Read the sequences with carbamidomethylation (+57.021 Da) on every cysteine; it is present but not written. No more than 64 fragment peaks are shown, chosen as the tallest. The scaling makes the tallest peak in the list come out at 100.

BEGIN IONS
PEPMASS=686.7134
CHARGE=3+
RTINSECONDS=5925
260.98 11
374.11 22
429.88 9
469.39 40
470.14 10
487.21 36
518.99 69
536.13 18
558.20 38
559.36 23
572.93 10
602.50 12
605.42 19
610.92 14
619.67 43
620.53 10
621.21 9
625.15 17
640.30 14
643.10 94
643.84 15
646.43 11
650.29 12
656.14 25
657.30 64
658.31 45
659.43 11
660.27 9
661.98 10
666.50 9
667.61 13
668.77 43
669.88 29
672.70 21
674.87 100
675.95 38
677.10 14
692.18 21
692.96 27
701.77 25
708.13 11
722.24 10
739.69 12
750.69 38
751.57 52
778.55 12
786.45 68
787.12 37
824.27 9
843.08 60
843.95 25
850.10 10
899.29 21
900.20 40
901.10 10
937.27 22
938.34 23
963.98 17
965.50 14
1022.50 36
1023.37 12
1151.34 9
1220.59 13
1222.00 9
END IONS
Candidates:
  [Gln->pyro-Glu]-QVETIRNLVDSYVAIINK (0.99)
Modifications: cyclisation to pyroglutamate on the N-terminus
Formula: C92H152N24O29
Observed mass: 2057.118 Da
Residues whose order the peaks leave open: Q1-R6, N17-K18
Matched peaks: 260.98 (y2), 374.11 (y3), 469.39 (b8^2), 487.21 (y4), 518.99 (b9^2), 536.13 (b5-H2O), 558.20 (y5), 619.67 (b11^2), 640.30 (y6-NH3), 657.30 (y6), 674.87 (y12^2), 692.18 (b6-H2O or b12-H2O^2), 701.77 (b12^2), 750.69 (b13^2), 786.45 (b14^2), 824.27 (b7), 843.08 (b15^2), 899.29 (b16^2), 937.27 (b8), 1022.50 (y9), 1023.37 (y9 13C), 1151.34 (b10)

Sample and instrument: Digestion was done with trypsin. Fragmentation technique: CID. The fragment scans are low resolution (about ±0.5 m/z).